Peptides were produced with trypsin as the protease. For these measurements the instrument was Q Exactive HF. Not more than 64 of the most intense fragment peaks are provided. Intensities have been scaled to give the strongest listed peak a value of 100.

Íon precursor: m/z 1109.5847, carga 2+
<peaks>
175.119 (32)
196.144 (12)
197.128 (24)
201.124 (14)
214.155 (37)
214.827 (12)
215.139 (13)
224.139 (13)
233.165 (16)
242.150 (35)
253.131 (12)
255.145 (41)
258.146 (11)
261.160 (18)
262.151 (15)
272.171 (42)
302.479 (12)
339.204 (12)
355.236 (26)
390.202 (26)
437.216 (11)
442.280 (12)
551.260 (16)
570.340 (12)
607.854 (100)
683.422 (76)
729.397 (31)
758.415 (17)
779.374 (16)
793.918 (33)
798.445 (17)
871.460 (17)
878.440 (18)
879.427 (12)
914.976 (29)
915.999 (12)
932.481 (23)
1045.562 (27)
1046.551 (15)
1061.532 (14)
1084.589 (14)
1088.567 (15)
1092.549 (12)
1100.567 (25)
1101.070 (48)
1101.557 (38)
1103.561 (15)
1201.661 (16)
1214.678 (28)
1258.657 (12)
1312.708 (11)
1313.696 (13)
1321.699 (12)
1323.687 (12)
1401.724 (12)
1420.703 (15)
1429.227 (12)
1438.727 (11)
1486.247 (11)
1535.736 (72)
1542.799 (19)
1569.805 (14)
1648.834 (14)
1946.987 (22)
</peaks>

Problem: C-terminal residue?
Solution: Arginine, i.e. R.

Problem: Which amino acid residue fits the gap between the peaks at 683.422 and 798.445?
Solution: A residue mass of 115.027, that of aspartate (D), matches the observed gap of 115.023.

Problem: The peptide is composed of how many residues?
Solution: 18 residues in total.

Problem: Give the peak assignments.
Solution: y1 at 175.119, internal-IQ-CO at 214.155, a2 at 233.165, internal-IQ at 242.150, y2-NH3 at 255.145, b2 at 261.160, y2 at 272.171, b3 at 390.202, y4 at 442.280, y5 at 570.340, y10^2 at 607.854, y6 at 683.422, y12^2 at 729.397, y13^2 at 793.918, y7 at 798.445, y15^2 at 914.976, y9-NH3 at 1084.589, precursor-H2O^2 at 1100.567, precursor-NH3^2 at 1101.070, y11-NH3 at 1312.708, b11 at 1420.703, b12 at 1535.736, y13-NH3 at 1569.805, b13 at 1648.834, b16 at 1946.987

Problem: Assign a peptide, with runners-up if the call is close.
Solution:
1. LFELEEQDLFRDIQGLPR | 0.90

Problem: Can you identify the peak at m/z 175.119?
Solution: Ion y1 is the peak at m/z 175.119: the last residue (R), charge 1+.

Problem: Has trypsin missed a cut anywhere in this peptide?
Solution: n = 1; after R11.